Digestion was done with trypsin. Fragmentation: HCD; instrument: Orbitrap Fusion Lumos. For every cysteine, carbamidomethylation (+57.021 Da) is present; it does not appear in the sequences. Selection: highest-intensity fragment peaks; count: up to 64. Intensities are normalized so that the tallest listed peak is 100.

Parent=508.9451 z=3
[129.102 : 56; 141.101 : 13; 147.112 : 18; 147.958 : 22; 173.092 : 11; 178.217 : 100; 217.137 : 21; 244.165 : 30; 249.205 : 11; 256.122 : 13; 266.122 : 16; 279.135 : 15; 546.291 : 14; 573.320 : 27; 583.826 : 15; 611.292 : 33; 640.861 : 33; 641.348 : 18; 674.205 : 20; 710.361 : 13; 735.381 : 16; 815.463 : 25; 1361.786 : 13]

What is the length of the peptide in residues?
The peptide has 12 residues.

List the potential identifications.
IMHQTVK[GG]ELSPK (confidence 0.99)

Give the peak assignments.
129.102 (y1-H2O), 640.861 (y10++), 611.292 (b5), 244.165 (y2), 573.320 (y5), 815.463 (y6), 217.137 (a2), 147.112 (y1), 710.361 (b6)

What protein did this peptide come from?
Hexokinase-1 (HK1, P19367), residues 874 to 885.